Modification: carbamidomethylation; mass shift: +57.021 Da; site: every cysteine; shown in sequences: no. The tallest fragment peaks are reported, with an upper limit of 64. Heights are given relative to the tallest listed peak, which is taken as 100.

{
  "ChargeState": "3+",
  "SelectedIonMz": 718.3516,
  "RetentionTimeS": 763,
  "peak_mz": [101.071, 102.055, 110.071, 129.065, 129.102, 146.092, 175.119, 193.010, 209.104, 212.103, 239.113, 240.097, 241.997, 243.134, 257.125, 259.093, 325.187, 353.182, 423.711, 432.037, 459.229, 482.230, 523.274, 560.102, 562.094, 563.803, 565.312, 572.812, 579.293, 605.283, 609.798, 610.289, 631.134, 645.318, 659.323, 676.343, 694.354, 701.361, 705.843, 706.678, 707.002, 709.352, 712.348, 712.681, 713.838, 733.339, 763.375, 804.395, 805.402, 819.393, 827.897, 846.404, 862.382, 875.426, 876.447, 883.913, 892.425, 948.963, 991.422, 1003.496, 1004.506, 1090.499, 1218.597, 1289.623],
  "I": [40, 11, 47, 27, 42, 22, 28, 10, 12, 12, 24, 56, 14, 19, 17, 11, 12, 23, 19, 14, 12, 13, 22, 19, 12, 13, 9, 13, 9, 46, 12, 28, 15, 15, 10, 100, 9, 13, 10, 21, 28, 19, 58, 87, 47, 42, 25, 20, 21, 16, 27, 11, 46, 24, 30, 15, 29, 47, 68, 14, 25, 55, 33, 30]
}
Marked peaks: 101.071 is a(1)+, 102.055 is imm(E), 110.071 is imm(H), 175.119 is y(1)+, 209.104 is internal-HA, 239.113 is b(2)-H2O+, 240.097 is b(2)-NH3+, 243.134 is internal-LE, 257.125 is b(2)+, 259.093 is internal-EE, 353.182 is b(3)-NH3+, 423.711 is b(7)-H2O++, 459.229 is b(8)-H2O++, 482.230 is b(4)-NH3+, 523.274 is b(9)-H2O++, 572.812 is b(10)-H2O++, 605.283 is y(5)+, 609.798 is y(10)++, 610.289 is b(5)-H2O+, 645.318 is y(11)++, 709.352 is b(6)-H2O+, 712.348 is parent-H2O+++, 712.681 is parent-NH3+++, 713.838 is y(12)++, 733.339 is y(6)+, 763.375 is y(13)++, 819.393 is y(14)-NH3++, 827.897 is y(14)++, 846.404 is b(7)-H2O+, 862.382 is y(7)+, 883.913 is y(15)-NH3++, 892.425 is y(15)++, 948.963 is y(16)++, 991.422 is y(8)+, 1090.499 is y(9)+, 1218.597 is y(10)+, 1289.623 is y(11)+
What it could be:
1) QQLEEVHAKVEEQGNQMR: firm, 99%
Calculated mass: 2152.0331 Da | Mass error: -0.1 ppm | Observed mass: 2152.033 Da | Residues the ladder does not order: G14-M17

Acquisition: Enzyme: trypsin. What were the spectra measured on? Orbitrap Exploris 480.